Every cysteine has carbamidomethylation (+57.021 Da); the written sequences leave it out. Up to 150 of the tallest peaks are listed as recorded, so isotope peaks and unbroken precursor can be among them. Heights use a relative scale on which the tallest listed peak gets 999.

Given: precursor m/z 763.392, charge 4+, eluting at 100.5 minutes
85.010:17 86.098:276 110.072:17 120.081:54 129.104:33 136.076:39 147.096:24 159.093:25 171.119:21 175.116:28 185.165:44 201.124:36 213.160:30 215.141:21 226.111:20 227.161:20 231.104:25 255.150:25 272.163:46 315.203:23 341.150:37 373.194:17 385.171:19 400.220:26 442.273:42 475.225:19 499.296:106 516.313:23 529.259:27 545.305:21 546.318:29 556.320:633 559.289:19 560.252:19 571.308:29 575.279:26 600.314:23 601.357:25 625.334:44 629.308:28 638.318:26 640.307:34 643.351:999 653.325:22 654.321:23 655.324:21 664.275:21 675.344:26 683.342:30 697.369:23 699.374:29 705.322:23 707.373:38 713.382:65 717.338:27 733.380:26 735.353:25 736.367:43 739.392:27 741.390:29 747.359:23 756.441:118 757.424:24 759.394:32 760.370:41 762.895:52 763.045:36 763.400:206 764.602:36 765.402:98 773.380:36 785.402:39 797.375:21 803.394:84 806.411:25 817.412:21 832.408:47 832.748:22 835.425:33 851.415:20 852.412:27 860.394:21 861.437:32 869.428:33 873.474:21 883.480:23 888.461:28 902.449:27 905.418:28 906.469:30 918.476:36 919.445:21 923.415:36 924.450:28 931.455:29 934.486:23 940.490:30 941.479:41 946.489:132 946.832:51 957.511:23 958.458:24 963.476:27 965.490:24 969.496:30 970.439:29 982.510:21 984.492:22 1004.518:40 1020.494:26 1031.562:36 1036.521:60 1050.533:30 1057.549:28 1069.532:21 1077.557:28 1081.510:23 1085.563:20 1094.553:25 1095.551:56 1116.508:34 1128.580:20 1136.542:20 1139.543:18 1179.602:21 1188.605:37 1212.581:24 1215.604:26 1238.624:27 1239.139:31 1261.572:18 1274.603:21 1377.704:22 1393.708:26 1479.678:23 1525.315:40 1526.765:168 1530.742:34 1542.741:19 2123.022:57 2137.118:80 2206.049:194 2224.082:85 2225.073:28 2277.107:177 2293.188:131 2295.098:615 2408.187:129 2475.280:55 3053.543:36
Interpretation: ETQLWQHIYTEIGHVSAETALSGGGLPR
Reliability: high
Calculated monoisotopic mass: 3049.5257 Da; Explained intensity: 51%; Bond coverage: 12 of 27; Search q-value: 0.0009; Protein: Glucokinase (glk, A0A5E6QXD6); Protein positions: 171-198; Order not fixed by the main ion series: E1-I8, Y9-I12, G13-S16, G25-P27
What each peak is:
86.098 imm L/I
110.072 imm H
136.076 imm Y
159.093 imm W
175.116 y1
201.124 LS internal
341.150 b3-H2O
442.273 y4
499.296 y5
556.320 y6
625.334 y7-H2O
640.307 b5-H2O
643.351 y7
756.441 y8
803.394 b21+++
832.408 b22+++
832.748 b22+++ isotope
851.415 b23+++
860.394 b14-NH3++
905.418 b7-H2O
1036.521 b8
1057.549 y11
1128.580 y12
1139.543 b20-NH3++
1188.605 y23-NH3++
1542.741 b12
2123.022 b18
2206.049 b19-H2O
2224.082 b19
2225.073 b19 isotope
2277.107 b20-H2O
2295.098 b20
2408.187 b21

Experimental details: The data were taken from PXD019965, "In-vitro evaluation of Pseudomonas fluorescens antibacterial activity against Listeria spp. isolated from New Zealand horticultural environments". Sample organism: Pseudomonas fluorescens. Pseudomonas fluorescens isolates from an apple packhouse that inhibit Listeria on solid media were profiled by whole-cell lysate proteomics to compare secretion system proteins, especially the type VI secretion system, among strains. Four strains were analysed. Conditions of this sample: material: cells; medium: BHI broth; time: 24 h growth; extract: whole-cell lysate, tryptic digest. Protease: trypsin. Data acquired on TripleTOF 6600.